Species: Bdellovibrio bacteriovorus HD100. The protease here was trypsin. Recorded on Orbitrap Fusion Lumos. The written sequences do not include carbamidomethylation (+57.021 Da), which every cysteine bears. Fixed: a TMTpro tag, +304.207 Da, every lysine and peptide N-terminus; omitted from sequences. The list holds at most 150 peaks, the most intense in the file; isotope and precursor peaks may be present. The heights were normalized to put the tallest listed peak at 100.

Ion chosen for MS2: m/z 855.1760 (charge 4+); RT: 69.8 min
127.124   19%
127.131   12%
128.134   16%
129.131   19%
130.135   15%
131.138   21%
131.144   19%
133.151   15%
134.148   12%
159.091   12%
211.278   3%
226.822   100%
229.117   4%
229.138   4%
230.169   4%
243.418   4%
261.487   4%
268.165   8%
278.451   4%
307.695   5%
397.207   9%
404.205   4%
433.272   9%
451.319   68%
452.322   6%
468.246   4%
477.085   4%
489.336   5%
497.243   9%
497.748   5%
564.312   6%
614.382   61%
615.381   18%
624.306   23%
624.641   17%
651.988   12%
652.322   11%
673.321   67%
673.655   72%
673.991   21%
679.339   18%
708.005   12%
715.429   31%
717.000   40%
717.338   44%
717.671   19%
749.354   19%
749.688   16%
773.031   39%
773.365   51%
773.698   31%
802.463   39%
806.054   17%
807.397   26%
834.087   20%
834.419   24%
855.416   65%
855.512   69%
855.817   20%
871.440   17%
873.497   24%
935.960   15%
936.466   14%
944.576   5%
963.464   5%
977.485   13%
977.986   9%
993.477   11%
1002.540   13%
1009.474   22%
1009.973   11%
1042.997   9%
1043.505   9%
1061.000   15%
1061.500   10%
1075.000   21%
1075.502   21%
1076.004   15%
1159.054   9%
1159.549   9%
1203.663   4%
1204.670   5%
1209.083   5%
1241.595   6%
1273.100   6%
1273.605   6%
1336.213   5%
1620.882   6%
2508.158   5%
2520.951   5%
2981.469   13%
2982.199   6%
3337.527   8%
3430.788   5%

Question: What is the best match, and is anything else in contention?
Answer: QMDQWVELNRHEM[Oxidation]MPAVEASTYK, fairly high or QMDQWVELNRHEMM[Oxidation]PAVEASTYK, very low

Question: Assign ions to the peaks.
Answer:
127.124  tag reporter
127.131  tag reporter
128.134  tag reporter
129.131  tag reporter
130.135  tag reporter
131.138  tag reporter
131.144  tag reporter
133.151  tag reporter
134.148  tag reporter
159.091  Imm-W
229.117  VE internal
268.165  PAV internal
307.695  y2++
397.207  PAVE internal
433.272  b1
451.319  y1
452.322  y1 isotope
468.246  PAVEA internal
564.312  b2
614.382  y2
615.381  y2 isotope
624.306  b12+++
624.641  b12+++ isotope
673.321  b13+++
673.655  b13+++ isotope
673.991  b13+++ 2nd isotope
679.339  b3
715.429  y3
717.000  b14+++
717.338  b14+++ isotope
717.671  b14+++ 2nd isotope
749.354  b15+++
749.688  b15+++ isotope
773.031  b16+++
773.365  b16+++ isotope
773.698  b16+++ 2nd isotope
802.463  y4
806.054  b17+++
807.397  b4
871.440  b11++
873.497  y5
935.960  b12++
936.466  b12++ isotope
993.477  b5
1002.540  y6
1009.474  b13++
1009.973  b13++ isotope
1075.000  b14++
1075.502  b14++ isotope
1076.004  b14++ 2nd isotope
1159.054  b16++
1159.549  b16++ isotope
1273.100  b18++
1273.605  b18++ isotope

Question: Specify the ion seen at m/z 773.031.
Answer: m/z: 773.031 | Ion: b16+++ | Description: the first 16 residues (QMDQWVELNRHEMMPA), charge 3+

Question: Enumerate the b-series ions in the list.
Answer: b1, b2, b3, b4, b5, b11, b12, b13, b14, b15, b16, b17 and b18.

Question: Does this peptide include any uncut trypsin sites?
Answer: 1, C-terminal to R10.

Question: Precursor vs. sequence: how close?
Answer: The expected m/z is 855.1776, making the error -1.9 ppm.